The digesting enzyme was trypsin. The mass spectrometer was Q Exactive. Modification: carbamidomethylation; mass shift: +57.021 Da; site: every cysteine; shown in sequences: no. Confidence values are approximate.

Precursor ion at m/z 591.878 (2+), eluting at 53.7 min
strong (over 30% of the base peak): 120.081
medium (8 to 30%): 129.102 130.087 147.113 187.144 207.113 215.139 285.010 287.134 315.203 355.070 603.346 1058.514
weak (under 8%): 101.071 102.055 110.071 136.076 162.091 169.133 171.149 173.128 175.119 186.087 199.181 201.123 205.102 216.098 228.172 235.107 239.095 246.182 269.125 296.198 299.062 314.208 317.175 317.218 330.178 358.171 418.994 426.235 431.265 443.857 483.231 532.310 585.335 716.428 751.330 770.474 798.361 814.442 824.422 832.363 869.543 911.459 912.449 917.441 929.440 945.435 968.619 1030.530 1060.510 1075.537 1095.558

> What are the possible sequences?
TLVVTLIQPAK (firm)

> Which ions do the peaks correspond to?
Q immonium	101.071
y1-H2O+	129.102
y1-NH3+	130.087
y1+	147.113
a2+	187.144
y2-NH3+	201.123
b2+	215.139
b3-H2O+	296.198
b3+	314.208
y3+	315.203
y4-NH3+	426.235
y7+	770.474
y8+	869.543
y9+	968.619
Probable co-eluting peptide: FSDNPRDLLIATNAVK, 3+, precursor 591.99. Ions: b2+ 235.107, y2+ 246.182, y3+ 317.218, y5+ 532.310, y6+ 603.346, y7+ 716.428, b7+ 832.363